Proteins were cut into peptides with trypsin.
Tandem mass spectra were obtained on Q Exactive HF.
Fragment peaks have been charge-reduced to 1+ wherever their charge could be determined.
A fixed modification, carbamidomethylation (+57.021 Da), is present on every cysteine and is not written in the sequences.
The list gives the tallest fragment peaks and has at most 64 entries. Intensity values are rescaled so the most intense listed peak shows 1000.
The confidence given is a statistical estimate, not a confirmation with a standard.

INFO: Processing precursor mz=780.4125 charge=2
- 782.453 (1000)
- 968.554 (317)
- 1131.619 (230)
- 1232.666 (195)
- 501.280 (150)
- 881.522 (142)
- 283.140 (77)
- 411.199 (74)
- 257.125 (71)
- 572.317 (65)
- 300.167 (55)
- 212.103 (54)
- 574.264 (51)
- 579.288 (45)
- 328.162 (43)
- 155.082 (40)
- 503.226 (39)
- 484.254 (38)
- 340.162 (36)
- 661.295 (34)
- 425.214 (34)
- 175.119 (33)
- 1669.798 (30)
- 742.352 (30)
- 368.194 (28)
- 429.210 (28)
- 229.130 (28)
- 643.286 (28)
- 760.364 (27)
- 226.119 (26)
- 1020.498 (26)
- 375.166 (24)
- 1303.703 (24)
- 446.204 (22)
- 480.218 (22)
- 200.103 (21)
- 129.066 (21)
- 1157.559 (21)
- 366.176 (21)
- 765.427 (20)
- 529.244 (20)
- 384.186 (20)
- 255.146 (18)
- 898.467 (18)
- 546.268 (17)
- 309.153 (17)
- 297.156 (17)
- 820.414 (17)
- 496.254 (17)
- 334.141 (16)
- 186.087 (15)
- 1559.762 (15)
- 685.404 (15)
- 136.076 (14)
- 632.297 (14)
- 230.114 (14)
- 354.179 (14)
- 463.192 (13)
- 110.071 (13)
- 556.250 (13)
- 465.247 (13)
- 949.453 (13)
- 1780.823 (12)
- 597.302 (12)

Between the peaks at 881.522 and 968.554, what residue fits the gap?
A gap of 87.032 fits serine (S), residue mass 87.032.

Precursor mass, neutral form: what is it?
Applying (m/z − 1.00728) × 2 yields 1558.810 Da.

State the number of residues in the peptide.
Residue count: 17.

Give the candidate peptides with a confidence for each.
AGAGATYSVPIAPGATR
Assignment confidence: 99%

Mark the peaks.
y(8) (782.453); y(10) (968.554); y(11) (1131.619); y(12) (1232.666); y(5) (501.280); y(9) (881.522); b(6)-18 (411.199); b(4) (257.125); y(6) (572.317); a(5) (300.167); internal GAT-18 (212.103); b(7)-18 (574.264); b(5) (328.162); internal PG (155.082); y(5)-17 (484.254); b(8)-18 (661.295); y(1) (175.119); b(6) (429.210); a(4) (229.130); b(9)-18 (760.364); internal APG (226.119); y(13) (1303.703); b(3) (200.103); b(2) (129.066); y(8)-17 (765.427); internal APGA (297.156); internal GAG (186.087); y(7) (685.404); imm. Y (136.076); internal GAT (230.114)

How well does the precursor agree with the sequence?
Using the theoretical m/z of 780.4125, one obtains an error of +0.1 ppm.